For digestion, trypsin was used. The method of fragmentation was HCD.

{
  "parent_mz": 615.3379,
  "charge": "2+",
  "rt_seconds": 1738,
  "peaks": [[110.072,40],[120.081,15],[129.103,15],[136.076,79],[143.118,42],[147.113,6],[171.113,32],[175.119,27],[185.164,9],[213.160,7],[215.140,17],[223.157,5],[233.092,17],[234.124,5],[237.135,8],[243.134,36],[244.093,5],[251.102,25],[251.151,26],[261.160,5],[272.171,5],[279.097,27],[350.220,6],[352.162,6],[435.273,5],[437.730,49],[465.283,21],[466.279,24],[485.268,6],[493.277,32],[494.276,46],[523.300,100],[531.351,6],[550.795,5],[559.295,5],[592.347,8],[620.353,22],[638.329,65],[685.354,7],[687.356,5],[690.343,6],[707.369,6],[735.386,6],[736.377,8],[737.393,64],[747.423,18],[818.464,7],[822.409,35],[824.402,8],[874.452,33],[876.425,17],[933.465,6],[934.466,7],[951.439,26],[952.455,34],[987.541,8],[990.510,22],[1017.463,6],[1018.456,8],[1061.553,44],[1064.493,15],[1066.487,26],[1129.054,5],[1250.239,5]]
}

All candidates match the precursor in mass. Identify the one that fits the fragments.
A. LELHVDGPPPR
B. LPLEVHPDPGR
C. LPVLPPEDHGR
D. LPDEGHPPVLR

Option A: LELHVDGPPPR. Matching the b and y ions to the spectrum gives 14 for A, 1 for B, 1 for C and 1 for D.

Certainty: 0.99
Ion assignments: 523.300 is y5, 638.329 is y6, 737.393 is y7, 437.730 is y8++, 494.276 is y9++, 110.072 is immonium H, 243.134 is b2, 874.452 is y8, 493.277 is b4, 175.119 is y1, 251.151 is internal LH, 466.279 is y4, 465.283 is a4, 215.140 is a2, 987.541 is y9, 592.347 is b5, 237.135 is internal HV, 707.369 is b6, 352.162 is internal HVD, 485.268 is y9-H2O++, 350.220 is internal LHV, 272.171 is y2, 223.157 is internal LH-CO